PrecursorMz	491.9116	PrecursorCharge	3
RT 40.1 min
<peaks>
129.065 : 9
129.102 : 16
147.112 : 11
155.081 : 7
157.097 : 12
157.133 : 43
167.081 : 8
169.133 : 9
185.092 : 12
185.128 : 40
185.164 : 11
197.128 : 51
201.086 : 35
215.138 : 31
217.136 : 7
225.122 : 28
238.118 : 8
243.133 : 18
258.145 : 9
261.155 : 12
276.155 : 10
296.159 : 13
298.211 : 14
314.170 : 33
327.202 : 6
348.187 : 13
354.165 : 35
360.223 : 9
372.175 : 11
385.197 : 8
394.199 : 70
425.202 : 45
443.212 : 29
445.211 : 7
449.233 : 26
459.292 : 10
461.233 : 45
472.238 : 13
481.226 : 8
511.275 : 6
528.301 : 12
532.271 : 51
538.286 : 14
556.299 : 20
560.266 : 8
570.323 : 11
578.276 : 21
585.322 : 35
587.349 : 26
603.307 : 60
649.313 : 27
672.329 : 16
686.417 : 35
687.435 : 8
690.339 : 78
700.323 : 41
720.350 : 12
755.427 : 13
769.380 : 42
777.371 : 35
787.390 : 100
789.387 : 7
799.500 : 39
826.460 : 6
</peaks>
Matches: {"ELEALMPSAAGQEK": "99%"}
Calculated monoisotopic mass: 1472.7181 Da | Precursor mass error: -3.5 ppm | Cleavages seen: 11 of 13
Peaks accounted for: 129.065 -> int. AG, 129.102 -> y1-18, 147.112 -> y1, 157.097 -> int. PS-28, 157.133 -> int. AL-28, 167.081 -> int. PS-18, 185.092 -> int. PS, 185.128 -> int. AL, 201.086 -> int. EA, 215.138 -> a2, 225.122 -> b2-18, 243.133 -> b2, 258.145 -> y2-18, 276.155 -> y2, 296.159 -> int. LEA-18, 314.170 -> int. LEA, 354.165 -> b3-18, 372.175 -> b3, 385.197 -> y8-18(2+), 394.199 -> y8(2+), 425.202 -> b4-18, 443.212 -> b4, 445.211 -> int. EALM, 461.233 -> y4, 528.301 -> a5, 532.271 -> y5, 538.286 -> b5-18, 556.299 -> b5, 603.307 -> y6, 672.329 -> y7-18, 690.339 -> y7, 769.380 -> y8-18, 787.390 -> y8

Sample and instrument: The biological source of the sample is Homo sapiens. The enzyme used for digestion was trypsin. Method used for fragmentation: HCD.